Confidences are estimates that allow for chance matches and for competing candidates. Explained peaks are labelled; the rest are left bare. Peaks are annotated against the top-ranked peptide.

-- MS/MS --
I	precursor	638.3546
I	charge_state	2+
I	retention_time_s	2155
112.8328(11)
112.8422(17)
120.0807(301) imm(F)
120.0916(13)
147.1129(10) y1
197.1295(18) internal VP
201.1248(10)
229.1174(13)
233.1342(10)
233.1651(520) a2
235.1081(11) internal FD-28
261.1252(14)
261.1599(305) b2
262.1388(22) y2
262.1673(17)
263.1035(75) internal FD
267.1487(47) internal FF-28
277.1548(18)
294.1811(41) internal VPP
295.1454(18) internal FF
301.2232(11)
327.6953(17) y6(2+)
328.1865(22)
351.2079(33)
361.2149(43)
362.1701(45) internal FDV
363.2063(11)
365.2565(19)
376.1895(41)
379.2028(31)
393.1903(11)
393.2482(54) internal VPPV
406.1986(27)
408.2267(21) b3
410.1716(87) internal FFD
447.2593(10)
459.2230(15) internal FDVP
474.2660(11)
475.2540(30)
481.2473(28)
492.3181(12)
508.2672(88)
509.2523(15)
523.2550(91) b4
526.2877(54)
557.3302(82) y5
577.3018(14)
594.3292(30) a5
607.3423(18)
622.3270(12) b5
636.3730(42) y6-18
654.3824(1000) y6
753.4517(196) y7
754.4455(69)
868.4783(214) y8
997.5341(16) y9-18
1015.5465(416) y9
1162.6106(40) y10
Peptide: LFFDVPPVVDK
Confidence in the match: 99%
Calculated mass: 1274.6911 Da
Precursor error: +2.8 ppm
Intensity explained: 84%
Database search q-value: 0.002
Protein: Copper amine oxidase N-terminal domain-containing protein (SAMN02745219_02176, A0A1M6I0Y8)
Neutral mass: 1274.695 Da
Order not fixed by the main ion series: P7-V9

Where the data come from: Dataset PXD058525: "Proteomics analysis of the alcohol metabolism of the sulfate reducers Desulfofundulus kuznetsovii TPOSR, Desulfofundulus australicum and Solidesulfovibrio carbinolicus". Experimental condition: organism: Desulfofundulus kuznetsovii; strain: TPOSR; material: cells; genotype: wild type; treatment: electron donor: lactate (control); dose: 20 mM; time: mid-exponential phase; setting: 55 °C. Proteins were cut into peptides with trypsin. Fragmentation: HCD; instrument: Orbitrap Exploris 480.